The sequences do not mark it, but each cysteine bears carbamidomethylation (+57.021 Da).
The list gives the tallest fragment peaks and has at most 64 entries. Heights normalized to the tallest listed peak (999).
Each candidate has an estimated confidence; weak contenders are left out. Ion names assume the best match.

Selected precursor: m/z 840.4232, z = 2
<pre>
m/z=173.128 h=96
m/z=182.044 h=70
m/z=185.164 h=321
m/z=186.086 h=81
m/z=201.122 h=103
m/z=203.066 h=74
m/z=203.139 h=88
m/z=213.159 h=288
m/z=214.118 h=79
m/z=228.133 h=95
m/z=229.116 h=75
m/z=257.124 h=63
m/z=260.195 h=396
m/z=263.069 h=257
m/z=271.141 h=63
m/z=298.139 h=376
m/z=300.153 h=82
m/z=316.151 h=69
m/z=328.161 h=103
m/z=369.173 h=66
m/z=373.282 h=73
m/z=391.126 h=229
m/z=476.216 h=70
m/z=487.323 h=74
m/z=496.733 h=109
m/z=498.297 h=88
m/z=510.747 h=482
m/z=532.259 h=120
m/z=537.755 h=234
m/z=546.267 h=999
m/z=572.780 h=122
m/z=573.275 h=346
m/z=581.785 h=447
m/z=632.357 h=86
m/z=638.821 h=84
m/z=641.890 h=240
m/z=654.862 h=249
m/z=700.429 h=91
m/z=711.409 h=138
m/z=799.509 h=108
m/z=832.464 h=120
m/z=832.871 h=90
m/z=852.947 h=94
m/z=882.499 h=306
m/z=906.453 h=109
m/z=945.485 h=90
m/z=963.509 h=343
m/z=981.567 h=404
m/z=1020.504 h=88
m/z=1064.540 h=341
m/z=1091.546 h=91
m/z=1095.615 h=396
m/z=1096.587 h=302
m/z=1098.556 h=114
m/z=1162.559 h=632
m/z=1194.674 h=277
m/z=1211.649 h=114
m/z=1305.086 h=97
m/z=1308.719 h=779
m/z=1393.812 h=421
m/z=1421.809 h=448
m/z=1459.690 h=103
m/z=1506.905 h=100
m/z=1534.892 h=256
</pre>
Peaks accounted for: y2 +LA (203.139), b8 (906.453), b9 +N (1020.504), b9(2+) (510.747), b10 +A (1091.546), b10(2+) (546.267), b11 +A (1162.559), b11(2+) (581.785), b10-NH3(2+) (537.755), b11-H2O(2+) (572.780), b11-NH3(2+) (573.275), b12-CH4SO (1211.649), b14-H2O (1459.690), internal-NAA (257.124), internal-IDS-H2O (298.139), internal-AID (300.153), internal-IDS (316.151)
Sequence: VM(ox)RPSATFNAAIDSLA - 0.90
Chemical formula: C72H118N20O24S
Theoretical neutral mass: 1678.8349 Da
Matched intensity: 33%
Bond coverage: 5 of 15
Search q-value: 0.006
Source protein: Isocitrate dehydrogenase [NADP] (idh, Q9I0L4)
Stretches of unproven order: V1-F8, I12-S14, L15-A16
Looks chimeric with: VLADDRLVVGGVNLIK, charge 2, m/z 841.00; its peaks: b2 (213.159), y2 (260.195), y3 (373.282), y4 (487.323), y7 (700.429), b8 (882.499), b9 (981.567), b11 (1095.615), b12 (1194.674), b13 (1308.719), b14 (1421.809), b15 (1534.892)

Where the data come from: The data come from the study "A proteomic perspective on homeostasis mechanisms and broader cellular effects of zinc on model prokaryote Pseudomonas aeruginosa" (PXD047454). The biological source of the sample is Pseudomonas aeruginosa PAO1. Proteomic study of how zinc availability affects Pseudomonas aeruginosa, comparing cultures grown in M9 minimal medium with or without 14.2 µM added Zn2+. Strain MPAO1 and a cntM knockout unable to make the zinc-complexing metabolite pseudopaline were used, with biological triplicates analysed by both DDA and DIA. Sample conditions: material: cells; medium: M9 minimal medium; time: 16 h (mid-log phase). The protease here was trypsin. Spectra from Q Exactive.